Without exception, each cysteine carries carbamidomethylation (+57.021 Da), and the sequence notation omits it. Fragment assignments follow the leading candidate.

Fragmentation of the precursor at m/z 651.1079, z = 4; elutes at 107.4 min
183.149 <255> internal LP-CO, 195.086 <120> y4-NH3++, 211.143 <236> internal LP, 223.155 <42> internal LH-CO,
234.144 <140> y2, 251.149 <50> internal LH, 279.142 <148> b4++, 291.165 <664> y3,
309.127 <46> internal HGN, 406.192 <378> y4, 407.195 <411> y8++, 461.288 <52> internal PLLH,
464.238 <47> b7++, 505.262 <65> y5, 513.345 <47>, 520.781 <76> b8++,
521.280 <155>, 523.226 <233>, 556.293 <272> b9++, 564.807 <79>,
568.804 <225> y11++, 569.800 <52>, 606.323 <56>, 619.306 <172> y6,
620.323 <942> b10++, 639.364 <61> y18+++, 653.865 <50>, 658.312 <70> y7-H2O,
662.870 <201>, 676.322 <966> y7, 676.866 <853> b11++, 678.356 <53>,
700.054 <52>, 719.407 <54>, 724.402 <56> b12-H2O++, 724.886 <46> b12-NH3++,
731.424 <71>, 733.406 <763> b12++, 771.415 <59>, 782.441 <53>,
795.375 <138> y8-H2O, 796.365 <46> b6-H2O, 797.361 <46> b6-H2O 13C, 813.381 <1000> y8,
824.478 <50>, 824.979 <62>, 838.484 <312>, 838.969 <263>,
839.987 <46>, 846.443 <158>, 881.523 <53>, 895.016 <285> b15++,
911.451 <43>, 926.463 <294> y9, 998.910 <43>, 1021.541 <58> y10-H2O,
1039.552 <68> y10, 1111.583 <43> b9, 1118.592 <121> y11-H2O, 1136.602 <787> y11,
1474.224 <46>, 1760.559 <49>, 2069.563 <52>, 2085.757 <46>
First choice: ERRDEQILAQLLPLLHGNVN[Deamidated]GSK, 99%
Modifications: deamidation on N20; Monoisotopic mass: 2600.4034 Da; Intensity explained: 80%; Protein: Chromatin assembly factor 1 subunit A (CHAF1A, Q13111); Location: 729-751; Protein's organism: Homo sapiens; Neutral mass: 2600.402 Da; Order taken from the database: E1-D4, Q6-I7, S22-K23

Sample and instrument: Biological source: Homo sapiens. Sample conditions: material: cultured cells; fraction: HILIC fraction 13. The proteins had been digested by trypsin. Fragmentation was done with HCD.